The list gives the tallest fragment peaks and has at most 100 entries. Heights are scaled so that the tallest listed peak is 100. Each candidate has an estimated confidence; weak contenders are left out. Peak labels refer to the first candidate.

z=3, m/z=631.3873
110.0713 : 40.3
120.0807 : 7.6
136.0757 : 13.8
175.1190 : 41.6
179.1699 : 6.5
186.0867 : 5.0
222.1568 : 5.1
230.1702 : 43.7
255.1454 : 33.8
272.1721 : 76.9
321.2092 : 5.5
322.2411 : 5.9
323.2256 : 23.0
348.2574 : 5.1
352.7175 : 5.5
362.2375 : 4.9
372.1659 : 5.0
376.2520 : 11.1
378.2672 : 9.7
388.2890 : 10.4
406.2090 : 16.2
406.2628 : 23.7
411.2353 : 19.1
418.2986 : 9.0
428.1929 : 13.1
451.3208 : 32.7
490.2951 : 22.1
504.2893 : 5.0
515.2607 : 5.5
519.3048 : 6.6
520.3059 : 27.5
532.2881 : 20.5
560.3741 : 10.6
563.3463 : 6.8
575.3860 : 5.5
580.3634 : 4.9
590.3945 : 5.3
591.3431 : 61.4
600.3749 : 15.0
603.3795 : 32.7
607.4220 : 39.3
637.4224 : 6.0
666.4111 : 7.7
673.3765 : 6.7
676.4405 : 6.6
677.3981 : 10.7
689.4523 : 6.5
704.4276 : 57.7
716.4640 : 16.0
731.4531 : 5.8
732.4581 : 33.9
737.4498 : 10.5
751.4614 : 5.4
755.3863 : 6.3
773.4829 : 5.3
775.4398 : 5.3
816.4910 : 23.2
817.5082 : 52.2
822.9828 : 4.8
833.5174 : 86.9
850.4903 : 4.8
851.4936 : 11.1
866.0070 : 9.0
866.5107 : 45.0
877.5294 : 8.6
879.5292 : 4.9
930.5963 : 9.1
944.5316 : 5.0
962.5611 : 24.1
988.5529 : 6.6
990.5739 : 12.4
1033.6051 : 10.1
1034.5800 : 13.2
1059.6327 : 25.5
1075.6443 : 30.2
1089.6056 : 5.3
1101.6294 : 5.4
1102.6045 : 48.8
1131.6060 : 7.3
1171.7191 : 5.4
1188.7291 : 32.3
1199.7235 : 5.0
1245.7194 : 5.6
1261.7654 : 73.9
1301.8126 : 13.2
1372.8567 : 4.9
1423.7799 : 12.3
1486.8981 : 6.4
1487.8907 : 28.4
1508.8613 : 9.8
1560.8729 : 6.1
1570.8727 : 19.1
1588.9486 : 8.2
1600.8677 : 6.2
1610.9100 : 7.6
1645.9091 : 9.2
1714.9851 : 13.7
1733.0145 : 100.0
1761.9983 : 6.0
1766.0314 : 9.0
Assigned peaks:
y1: 175.1190
y2: 607.4220
y4: 833.5174
y5: 962.5611
y6: 1075.6443
y7: 1188.7291
y8: 1301.8126
y9: 1372.8567
y10: 1486.8981
b1: 406.2628
b2: 520.3059
b3: 591.3431
b4: 704.4276
b5: 817.5082
b6: 930.5963
b7: 1059.6327
y2-NH3: 590.3945
y4-NH3: 816.4910
a1: 378.2672
a3: 563.3463
Sequence: (tmtpro)-TNAIIIEPEK(tmtpro)R
ID confidence: 99%
Modified residues: a TMTpro tag on the N-terminus and a TMTpro tag on K10 | Formula: C72[13C]14H148N18[15N]4O24 | Mass error: +0.7 ppm | Explained intensity: 33% | Bond coverage: 9 of 10 | Measured neutral mass: 1891.140 Da | Termini: one end was not made by the enzyme

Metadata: Sample from Mus musculus. Sample details: strain: C57BL/6J; genotype: wild type; mixed in run: ages 6, 15, 24 and 30 months. The protease here was trypsin. Mass spectrometer: Orbitrap Fusion Lumos.